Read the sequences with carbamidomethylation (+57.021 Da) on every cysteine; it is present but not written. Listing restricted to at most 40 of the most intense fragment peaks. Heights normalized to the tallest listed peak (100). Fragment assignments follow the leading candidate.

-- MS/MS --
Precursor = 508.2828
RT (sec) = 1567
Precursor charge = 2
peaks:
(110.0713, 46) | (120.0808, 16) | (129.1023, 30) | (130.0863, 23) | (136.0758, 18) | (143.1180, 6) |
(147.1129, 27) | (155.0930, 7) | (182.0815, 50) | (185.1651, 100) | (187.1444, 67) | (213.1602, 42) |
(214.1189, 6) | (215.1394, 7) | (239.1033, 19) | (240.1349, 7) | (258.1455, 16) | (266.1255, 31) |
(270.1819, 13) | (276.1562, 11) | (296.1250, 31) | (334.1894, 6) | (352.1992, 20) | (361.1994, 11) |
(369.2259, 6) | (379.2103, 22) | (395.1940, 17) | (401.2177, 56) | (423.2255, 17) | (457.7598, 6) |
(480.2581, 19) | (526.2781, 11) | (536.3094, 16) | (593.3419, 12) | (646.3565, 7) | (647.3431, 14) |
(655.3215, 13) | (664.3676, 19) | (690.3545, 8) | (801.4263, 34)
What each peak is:
147.1129	y1 +K
276.1562	y2 +E
423.2255	y3 +F
536.3094	y4 +I
664.3676	y5 +Q
801.4263	y6 +H
401.2177	y6++
457.7598	y7++ +L
215.1394	b2 +TL
352.1992	b3 +H
480.2581	b4 +Q
593.3419	b5 +I
129.1023	y1-H2O
130.0863	y1-NH3
258.1455	y2-H2O
646.3565	y5-H2O
647.3431	y5-NH3
334.1894	b3-H2O
187.1444	a2
266.1255	internal HQ
379.2103	internal LHQ
526.2781	internal HQIF
110.0713	imm(H)
120.0808	imm(F)
Peptide: TLHQIFEK
Probability correct: 99%
Modified residues: none | Formula: C47H74N12O13 | Error: +1.2 ppm | Species: Homo sapiens | Neutral mass: 1014.551 Da | Order not shown by the fragments: none

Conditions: The sample material stems from Homo sapiens. Recorded for this sample: strain: HEK293T; material: cells; genotype: overexpression of Flag-tagged Amuc_2172; treatment: bait: Flag-Amuc_2172; extract: anti-Flag immunoprecipitation. Protease for the digest: trypsin. Spectra were recorded on Orbitrap Fusion Lumos using HCD fragmentation.